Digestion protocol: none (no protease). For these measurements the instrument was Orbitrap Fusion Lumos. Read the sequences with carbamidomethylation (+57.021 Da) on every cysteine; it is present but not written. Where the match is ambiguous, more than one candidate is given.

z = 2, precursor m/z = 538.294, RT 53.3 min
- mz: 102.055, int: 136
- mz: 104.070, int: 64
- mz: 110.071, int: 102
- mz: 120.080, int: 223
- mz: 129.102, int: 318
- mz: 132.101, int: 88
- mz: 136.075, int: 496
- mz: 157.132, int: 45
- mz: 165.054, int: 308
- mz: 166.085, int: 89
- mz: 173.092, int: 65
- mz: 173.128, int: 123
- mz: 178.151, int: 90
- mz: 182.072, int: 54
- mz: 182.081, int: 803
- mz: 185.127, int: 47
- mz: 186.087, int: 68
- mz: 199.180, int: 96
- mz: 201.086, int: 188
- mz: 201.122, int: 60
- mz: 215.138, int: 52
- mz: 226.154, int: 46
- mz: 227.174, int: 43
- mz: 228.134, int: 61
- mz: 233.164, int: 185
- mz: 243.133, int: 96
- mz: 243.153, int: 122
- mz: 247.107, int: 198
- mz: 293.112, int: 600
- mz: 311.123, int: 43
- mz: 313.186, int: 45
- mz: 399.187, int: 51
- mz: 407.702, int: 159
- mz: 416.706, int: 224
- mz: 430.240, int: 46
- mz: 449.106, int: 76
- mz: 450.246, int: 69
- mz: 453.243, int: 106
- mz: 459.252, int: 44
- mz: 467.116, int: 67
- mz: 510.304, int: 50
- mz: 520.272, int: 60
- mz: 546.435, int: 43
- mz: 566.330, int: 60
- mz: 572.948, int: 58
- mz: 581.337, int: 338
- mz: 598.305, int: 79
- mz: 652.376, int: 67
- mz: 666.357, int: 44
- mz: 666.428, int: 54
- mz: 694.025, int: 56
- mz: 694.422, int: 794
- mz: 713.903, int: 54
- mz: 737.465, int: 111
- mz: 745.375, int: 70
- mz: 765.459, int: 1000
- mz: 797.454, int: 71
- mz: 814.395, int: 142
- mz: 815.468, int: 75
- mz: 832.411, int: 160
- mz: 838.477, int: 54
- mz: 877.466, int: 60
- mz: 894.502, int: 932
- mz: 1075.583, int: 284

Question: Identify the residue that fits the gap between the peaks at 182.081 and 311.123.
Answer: A difference of 129.042 is observed; it matches glutamate (E), residue mass 129.043.

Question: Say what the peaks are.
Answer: 102.055 [immonium E], 136.075 [immonium Y], 157.132 [internal-AI-CO], 173.092 [internal-AE-CO], 182.081 [y1], 185.127 [internal-AI], 201.086 [internal-AE], 226.154 [b2], 228.134 [internal-NL], 293.112 [y2-H2O], 311.123 [y2], 313.186 [internal-GAIA], 453.243 [internal-PNLGA], 510.304 [b5], 566.330 [internal-PNLGAI], 581.337 [b6], 666.428 [a7], 694.422 [b7], 737.465 [a8], 765.459 [b8], 832.411 [y8-H2O], 877.466 [b9-NH3], 894.502 [b9]

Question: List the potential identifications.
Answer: KPNLGAIAEY, probability 99%